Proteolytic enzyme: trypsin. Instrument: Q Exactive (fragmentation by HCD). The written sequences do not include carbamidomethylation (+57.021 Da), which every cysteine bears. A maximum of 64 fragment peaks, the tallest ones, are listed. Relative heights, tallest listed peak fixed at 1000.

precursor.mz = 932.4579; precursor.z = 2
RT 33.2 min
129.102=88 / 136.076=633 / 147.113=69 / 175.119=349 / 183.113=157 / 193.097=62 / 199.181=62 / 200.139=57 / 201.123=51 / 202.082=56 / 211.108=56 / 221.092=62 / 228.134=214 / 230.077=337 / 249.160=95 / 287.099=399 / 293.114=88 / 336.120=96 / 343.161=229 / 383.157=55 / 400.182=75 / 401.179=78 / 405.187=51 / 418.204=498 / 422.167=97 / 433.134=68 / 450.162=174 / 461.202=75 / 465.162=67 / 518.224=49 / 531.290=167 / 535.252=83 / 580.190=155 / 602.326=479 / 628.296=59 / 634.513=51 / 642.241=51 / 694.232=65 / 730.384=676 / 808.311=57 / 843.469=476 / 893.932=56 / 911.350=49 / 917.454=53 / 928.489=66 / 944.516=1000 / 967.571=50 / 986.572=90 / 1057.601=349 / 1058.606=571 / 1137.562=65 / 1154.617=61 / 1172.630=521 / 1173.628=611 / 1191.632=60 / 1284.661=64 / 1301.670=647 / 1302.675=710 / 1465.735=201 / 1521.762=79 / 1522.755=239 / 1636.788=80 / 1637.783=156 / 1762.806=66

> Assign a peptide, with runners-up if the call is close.
INDGYEDITIQAINER (confidence 0.99)

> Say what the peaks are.
175.119,y1
418.204,y3
531.290,y4
602.326,y5
730.384,y6
843.469,y7
944.516,y8
1057.601,y9
1172.630,y10
1301.670,y11
1521.762,y13
1636.788,y14
228.134,b2
343.161,b3
400.182,b4
401.179,y3-NH3
1154.617,y10-H2O
211.108,b2-NH3
383.157,b4-NH3
200.139,a2
193.097,int GY-CO
202.082,int ND-CO
221.092,int GY
230.077,int ND
287.099,int NDG
293.114,int YE
336.120,int DGY
450.162,int NDGY
465.162,int DGYE
136.076,imm. Y
1173.628,y10+i
1302.675,y11+i
1637.783,y14+i

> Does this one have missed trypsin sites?
There are none.

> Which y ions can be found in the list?
y1, y3, y4, y5, y6, y7, y8, y9, y10, y11, y13 and y14.

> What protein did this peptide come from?
Pseudaminic acid biosynthesis N-acetyl transferase (Cthe_2228, A3DHK1, Acetivibrio thermocellus), residues 159 to 174.